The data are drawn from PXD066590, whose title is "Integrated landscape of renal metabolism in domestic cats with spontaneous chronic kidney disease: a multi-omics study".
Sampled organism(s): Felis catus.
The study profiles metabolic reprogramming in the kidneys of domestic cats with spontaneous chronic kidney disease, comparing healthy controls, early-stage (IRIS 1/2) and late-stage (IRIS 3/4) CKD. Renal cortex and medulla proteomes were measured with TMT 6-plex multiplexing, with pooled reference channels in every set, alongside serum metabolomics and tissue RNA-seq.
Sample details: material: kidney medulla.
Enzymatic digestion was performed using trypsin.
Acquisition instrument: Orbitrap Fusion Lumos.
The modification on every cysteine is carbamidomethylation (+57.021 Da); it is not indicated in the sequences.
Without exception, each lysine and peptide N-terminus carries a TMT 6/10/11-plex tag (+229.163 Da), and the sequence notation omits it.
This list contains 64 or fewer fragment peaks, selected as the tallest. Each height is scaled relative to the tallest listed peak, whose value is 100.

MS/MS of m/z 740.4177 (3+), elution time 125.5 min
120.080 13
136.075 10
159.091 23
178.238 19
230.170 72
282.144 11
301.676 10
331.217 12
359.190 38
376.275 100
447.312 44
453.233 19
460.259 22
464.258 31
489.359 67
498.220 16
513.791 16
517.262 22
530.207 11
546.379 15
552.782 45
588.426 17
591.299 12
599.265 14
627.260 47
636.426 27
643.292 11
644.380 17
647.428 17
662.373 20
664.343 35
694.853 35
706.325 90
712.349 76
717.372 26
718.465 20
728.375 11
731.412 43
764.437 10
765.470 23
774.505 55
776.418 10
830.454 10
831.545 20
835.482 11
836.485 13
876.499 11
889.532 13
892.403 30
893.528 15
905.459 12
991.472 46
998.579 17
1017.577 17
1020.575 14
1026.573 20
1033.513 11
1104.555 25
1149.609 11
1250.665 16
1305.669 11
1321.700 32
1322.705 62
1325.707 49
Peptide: VSVM(+15.99)GGEQAANVLATVAK
Certainty: 0.99
Monoisotopic mass: 2218.2397 Da | Explained intensity: 22% | Bond coverage: 11 of 17 | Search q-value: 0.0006 | Source protein: methylcrotonoyl-CoA carboxylase (MCCC2, A0ABI8ABF5) | Protein positions: 512-529 | Measured neutral mass: 2218.231 Da
Explained peaks:
120.080 13 ?
136.075 10 ?
159.091 23 ?
178.238 19 ?
230.170 72 intact tag
282.144 11 ?
301.676 10 ?
331.217 12 ?
359.190 38 ?
376.275 100 y1
447.312 44 y2
453.233 19 ?
460.259 22 ?
464.258 31 ?
489.359 67 ?
498.220 16 ?
513.791 16 ?
517.262 22 ?
530.207 11 ?
546.379 15 y3
552.782 45 ?
588.426 17 ?
591.299 12 ?
599.265 14 ?
627.260 47 ?
636.426 27 ?
643.292 11 ?
644.380 17 ?
647.428 17 y4
662.373 20 b4
664.343 35 ?
694.853 35 ?
706.325 90 ?
712.349 76 ?
717.372 26 ?
718.465 20 y5
728.375 11 ?
731.412 43 ?
764.437 10 ?
765.470 23 ?
774.505 55 ?
776.418 10 b6
830.454 10 ?
831.545 20 y6
835.482 11 ?
836.485 13 ?
876.499 11 ?
889.532 13 ?
892.403 30 ?
893.528 15 ?
905.459 12 b7
991.472 46 ?
998.579 17 ?
1017.577 17 ?
1020.575 14 ?
1026.573 20 ?
1033.513 11 b8
1104.555 25 b9
1149.609 11 ?
1250.665 16 ?
1305.669 11 ?
1321.700 32 ?
1322.705 62 ?
1325.707 49 ?
Likely co-fragmented peptide: RTDDIPVWDQEFLK (3+), giving 489.359: y2 | 636.426: y3 | 717.372: b4 | 765.470: y4 | 830.454: b5 | 893.528: y5 | 1026.573: b7